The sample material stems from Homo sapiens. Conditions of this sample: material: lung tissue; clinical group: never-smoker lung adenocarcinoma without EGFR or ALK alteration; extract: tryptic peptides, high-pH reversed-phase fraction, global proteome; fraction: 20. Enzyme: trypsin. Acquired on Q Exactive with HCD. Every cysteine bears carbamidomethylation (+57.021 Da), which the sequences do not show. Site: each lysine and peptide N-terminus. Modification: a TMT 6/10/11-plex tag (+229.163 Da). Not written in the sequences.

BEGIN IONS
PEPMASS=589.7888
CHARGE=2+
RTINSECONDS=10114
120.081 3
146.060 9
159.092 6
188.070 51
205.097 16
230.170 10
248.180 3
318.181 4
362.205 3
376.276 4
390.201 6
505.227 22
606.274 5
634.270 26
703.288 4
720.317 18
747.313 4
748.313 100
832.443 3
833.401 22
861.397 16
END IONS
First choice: CDENILW
Confidence: very strong, 99%
Elemental formula: C49[13C]4H80N11[15N]O16S | Explained intensity: 76% | Bond coverage: 6 of 6 | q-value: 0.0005 | Observed mass: 1177.563 Da
What each peak is:
- 205.097: y1
- 318.181: y2
- 390.201: b1
- 505.227: b2
- 634.270: b3
- 748.313: b4
- 861.397: b5
- 362.205: a1
- 606.274: a3
- 720.317: a4
- 833.401: a5
- 159.092: immonium W
- 230.170: tag ion